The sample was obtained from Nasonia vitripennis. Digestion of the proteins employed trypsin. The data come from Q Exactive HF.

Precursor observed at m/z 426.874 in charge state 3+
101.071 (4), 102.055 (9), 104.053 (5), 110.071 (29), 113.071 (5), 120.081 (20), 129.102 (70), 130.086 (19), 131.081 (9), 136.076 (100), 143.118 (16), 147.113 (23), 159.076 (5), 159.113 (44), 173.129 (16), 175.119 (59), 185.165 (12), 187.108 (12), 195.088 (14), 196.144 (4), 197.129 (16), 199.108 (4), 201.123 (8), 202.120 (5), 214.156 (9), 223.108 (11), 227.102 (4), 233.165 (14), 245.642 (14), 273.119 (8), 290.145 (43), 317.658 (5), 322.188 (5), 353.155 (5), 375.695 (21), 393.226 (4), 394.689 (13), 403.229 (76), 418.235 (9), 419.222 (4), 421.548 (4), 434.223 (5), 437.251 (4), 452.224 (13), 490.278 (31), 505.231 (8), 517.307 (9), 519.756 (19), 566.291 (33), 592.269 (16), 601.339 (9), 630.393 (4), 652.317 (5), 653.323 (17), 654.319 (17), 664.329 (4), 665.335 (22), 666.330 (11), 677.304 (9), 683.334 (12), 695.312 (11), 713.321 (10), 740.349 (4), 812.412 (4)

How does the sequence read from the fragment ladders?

With a charge of 3+, the precursor at m/z 426.874 amounts to 1277.600 Da as a neutral molecule.

With water plus a proton (19.018) as the starting point, the y ladder from the C-terminus reads:
y1 175.119: +156.101 = R
y2 290.145: +115.026 = D
y3 403.229: +113.084 = L/I
y4 566.291: +163.062 = Y
y5 653.323: +87.032 = S
y6 740.349: +87.026 = S
The gap from the last y ion to the whole peptide (MH+) is 538.26, which corresponds to residues left unassigned

b series (read from the N-terminus; start 1.007, a proton):
b2 159.076: +158.069 = a gap that could be A + S, or G + T
b4 353.155: +194.079 = a gap that could be G + H
b5 452.224: +99.069 = V
b? 713.321: +261.097 = a gap that could be C(+57.02) + T, or F + N, or M(+15.99) + N

The complement of y 740.349 lies 87.04 from b 452.224: S

Combined: [gap 158.069][gap 194.079]VSSSYLDR. These steps give only the mass of each gap. Each L may be isoleucine.

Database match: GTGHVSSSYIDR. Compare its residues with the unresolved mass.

158.069: GT, 158.069 by calculation
194.079: GH, 194.080 by calculation
The whole peptide comes to 1277.600 Da, against 1277.600 measured.

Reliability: 99%
Peak identities:
- immonium H, 110.071
- a2, 131.081
- immonium Y, 136.076
- b2, 159.076
- int(VS-CO), 159.113
- y1, 175.119
- int(VS), 187.108
- int(GH), 195.088
- y3++, 202.120
- y2-NH3, 273.119
- y2, 290.145
- b4, 353.155
- y3, 403.229
- b5, 452.224
- y4, 566.291
- y5, 653.323
- b8-H2O, 695.312
- b8, 713.321
- y6, 740.349